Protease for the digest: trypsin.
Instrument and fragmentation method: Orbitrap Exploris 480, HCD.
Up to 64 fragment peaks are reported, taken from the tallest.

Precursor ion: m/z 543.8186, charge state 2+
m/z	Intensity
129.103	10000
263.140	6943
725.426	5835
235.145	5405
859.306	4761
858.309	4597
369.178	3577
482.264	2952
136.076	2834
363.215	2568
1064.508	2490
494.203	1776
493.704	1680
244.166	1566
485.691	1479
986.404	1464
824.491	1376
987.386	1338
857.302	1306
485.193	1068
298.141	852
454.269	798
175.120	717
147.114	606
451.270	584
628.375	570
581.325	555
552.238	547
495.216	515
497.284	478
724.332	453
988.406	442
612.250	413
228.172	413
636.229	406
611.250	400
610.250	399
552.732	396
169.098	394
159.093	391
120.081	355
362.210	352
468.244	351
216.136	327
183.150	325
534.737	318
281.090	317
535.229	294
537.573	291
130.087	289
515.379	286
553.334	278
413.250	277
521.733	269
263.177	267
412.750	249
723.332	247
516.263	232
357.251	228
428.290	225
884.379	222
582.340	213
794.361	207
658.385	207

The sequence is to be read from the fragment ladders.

Charge 2+ and m/z 543.8186 put the neutral mass of the precursor at 1085.623 Da.

The y ladder begins at 19.018 (water plus a proton) and is read from the C-terminus:
y1 147.114: +128.096 = K
y2 244.166: +97.052 = P
y3 357.251: +113.085 = L/I
y4 428.290: +71.039 = A
y6 628.375: +200.085 = maybe A + E; order not shown
y7 725.426: +97.051 = P
y8 824.491: +99.065 = V
Remaining mass between the last y ion and MH+: 262.14 = maybe V + Y; order not shown

The b series is read from the N-terminus and starts from a proton (1.007):
b2 263.140: +262.133 = maybe V + Y; order not shown
b3 362.210: +99.070 = V

Sequence with mass gaps: [262.133]VP[200.085]ALPK. Each L may be isoleucine.

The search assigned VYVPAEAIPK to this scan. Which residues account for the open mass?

- VY: calculated 262.132, observed 262.133
- AE: calculated 200.080, observed 200.085
Whole peptide: calculated 1085.612 Da, measured 1085.623.

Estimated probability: 0.99
Explained peaks: y1-H2O 129.103 | b2 263.140 | y7 725.426 | a2 235.145 | PAEA internal 369.178 | PAEAI internal 482.264 | imm Y 136.076 | y7^2 363.215 | y2 244.166 | y8 824.491 | PAE internal 298.141 | y1 147.114 | y6 628.375 | b3 362.210 | y1-NH3 130.087 | y8^2 412.750 | y3 357.251 | y4 428.290